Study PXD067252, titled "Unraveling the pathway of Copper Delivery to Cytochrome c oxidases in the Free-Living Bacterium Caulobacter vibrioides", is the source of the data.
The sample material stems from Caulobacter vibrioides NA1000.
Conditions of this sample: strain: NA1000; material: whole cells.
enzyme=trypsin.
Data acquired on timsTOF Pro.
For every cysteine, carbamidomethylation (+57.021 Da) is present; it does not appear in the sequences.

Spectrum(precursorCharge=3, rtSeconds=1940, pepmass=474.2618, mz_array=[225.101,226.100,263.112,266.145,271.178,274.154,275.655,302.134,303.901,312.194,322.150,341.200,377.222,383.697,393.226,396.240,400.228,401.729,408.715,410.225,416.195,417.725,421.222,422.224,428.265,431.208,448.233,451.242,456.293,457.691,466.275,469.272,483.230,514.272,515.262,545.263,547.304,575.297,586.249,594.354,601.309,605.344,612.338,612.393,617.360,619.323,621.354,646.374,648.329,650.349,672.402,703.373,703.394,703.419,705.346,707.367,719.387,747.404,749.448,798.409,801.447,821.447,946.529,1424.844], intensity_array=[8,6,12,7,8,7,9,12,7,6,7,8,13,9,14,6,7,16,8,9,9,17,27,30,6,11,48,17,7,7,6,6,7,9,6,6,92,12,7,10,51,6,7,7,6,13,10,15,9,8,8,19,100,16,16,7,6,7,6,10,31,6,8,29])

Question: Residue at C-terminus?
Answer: Arginine (R).

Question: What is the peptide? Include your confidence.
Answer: SHPVPTVGVVCLR
Probability correct: 0.99

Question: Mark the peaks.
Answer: y6 = 703.394, y4 = 547.304, b6-18 = 601.309, y3 = 448.233, b4 = 421.222, y7^2 = 401.729, y5 = 646.374, y7-17^2 = 393.226, b6 = 619.323, y3-17 = 431.208, GVVC internal = 416.195, y2-17 = 271.178, b2 = 225.101, y4^2 = 274.154, b3 = 322.150

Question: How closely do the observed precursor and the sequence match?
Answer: m/z (calc) = 474.2625; error = -1.5 ppm.

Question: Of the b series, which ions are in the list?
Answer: b2, b3, b4 and b6.

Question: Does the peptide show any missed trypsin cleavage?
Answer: No, none.